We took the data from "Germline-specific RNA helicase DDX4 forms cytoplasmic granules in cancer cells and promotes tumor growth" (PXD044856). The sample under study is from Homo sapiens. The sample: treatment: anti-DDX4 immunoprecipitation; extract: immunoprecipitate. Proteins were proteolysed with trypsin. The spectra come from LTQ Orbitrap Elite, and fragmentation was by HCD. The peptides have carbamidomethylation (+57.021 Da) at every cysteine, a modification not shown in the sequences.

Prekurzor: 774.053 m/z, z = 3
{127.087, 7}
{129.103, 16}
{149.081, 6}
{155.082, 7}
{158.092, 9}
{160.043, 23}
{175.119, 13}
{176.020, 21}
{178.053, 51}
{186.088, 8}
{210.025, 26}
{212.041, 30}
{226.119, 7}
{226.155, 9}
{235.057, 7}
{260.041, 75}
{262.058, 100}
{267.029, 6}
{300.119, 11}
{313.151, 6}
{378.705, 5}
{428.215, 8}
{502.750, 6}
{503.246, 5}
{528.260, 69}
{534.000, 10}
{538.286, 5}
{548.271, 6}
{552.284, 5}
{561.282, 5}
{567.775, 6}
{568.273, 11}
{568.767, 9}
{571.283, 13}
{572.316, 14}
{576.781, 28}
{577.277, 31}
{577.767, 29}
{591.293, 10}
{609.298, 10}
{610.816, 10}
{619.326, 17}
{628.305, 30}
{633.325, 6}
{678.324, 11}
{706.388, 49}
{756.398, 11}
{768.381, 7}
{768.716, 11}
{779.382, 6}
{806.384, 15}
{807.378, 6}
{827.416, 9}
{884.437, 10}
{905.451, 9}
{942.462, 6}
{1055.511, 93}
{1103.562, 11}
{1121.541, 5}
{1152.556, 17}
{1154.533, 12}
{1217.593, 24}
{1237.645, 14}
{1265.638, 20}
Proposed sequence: NASKGPHSPQVPSQVQSPMTSR (90%)
Modifications: none
Elemental formula: C96H158N32O33S
Calculated monoisotopic mass: 2319.1390 Da
Share of listed intensity explained: 14%
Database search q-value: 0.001
Protein match: Signal-induced proliferation-associated 1-like protein 1 (SIPA1L1, O43166)
Fragment assignments: 175.119 y1; 591.293 y5; 678.324 y6; 806.384 y7; 905.451 y8; 1217.593 y11; 609.298 y11²⁺; 186.088 b2; 779.382 b8; 502.750 b10²⁺; 1103.562 b11; 552.284 b11²⁺; 158.092 a2; 768.381 precursor-NH3³⁺; 768.716 precursor-NH3³⁺ 13C